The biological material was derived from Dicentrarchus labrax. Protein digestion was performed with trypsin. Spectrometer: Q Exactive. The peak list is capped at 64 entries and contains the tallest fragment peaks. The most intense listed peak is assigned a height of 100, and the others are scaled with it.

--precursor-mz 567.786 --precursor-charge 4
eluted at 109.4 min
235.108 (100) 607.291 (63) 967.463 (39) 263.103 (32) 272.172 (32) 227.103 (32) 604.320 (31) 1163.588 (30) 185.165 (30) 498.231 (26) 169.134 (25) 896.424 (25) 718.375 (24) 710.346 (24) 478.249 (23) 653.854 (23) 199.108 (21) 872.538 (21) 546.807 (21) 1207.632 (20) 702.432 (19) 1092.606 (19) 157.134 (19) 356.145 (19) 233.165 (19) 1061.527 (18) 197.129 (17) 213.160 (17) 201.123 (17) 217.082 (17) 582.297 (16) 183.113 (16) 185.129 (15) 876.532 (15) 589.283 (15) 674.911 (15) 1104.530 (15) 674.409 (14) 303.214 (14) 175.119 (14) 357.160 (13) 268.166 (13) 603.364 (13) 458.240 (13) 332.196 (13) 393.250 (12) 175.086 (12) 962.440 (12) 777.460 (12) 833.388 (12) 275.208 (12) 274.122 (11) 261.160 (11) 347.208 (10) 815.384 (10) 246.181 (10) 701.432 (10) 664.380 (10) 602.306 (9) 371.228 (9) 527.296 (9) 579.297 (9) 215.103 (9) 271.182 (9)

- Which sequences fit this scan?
  KFAMEPEEVDSEVLRDFVK
How sure: firm, 99%

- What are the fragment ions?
  246.18 → y(2)
393.25 → y(3)
197.13 → y(3)++
664.38 → y(5)
777.46 → y(6)
876.53 → y(7)
1092.61 → y(9)
546.81 → y(9)++
1207.63 → y(10)
604.32 → y(10)++
653.85 → y(11)++
718.38 → y(12)++
347.21 → b(3)
478.25 → b(4)
607.29 → b(5)
833.39 → b(7)
589.28 → b(5)-H2O
815.38 → b(7)-H2O
579.30 → a(5)
356.15 → internal EPE
Looks chimeric with: DFLC(cam)PVAWYEDRK (3+), giving b(2) 263.10, y(2) 303.21, y(5) 710.35, y(6) 896.42, y(7) 967.46, y(9) 1163.59